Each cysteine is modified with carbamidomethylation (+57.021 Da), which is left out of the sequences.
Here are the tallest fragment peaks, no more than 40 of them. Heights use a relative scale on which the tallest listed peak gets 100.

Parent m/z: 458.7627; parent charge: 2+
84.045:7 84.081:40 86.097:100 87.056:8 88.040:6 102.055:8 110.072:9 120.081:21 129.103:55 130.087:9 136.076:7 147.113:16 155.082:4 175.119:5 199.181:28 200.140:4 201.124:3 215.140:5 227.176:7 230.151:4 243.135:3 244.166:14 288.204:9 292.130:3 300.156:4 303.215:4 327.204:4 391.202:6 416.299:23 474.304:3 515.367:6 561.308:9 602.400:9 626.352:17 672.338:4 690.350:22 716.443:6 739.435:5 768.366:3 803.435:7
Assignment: ILEAVM[Oxidation]PK
Confidence: 0.99
Share of listed intensity explained: 73%; Backbone bonds with an ion: 6 of 7; Observed mass: 915.511 Da
Labelled peaks:
84.045 7 imm E-H2O
84.081 40 imm K-NH3
86.097 100 imm L/I
87.056 8 ?
88.040 6 ?
102.055 8 imm E
110.072 9 ?
120.081 21 ?
129.103 55 y1-H2O
130.087 9 y1-NH3
136.076 7 ?
147.113 16 y1
155.082 4 ?
175.119 5 ?
199.181 28 a2
200.140 4 ?
201.124 3 ?
215.140 5 int(LE-CO)
227.176 7 b2
230.151 4 ?
243.135 3 int(LE)
244.166 14 y2
288.204 9 ?
292.130 3 ?
300.156 4 int(EAV)
303.215 4 ?
327.204 4 y3-CH4SO
391.202 6 y3
416.299 23 ?
474.304 3 ?
515.367 6 ?
561.308 9 y5
602.400 9 ?
626.352 17 y6-CH4SO
672.338 4 y6-H2O
690.350 22 y6
716.443 6 ?
739.435 5 y7-CH4SO
768.366 3 ?
803.435 7 y7

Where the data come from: Taxonomy: Borreliella burgdorferi. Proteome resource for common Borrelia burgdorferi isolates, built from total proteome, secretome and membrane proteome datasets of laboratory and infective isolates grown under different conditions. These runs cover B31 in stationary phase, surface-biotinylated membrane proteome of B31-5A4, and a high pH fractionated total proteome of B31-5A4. Sample details: run type: fraction series; strain: B31-5A4; extract: total proteome, high pH reversed-phase fractionation; fraction: fraction 2.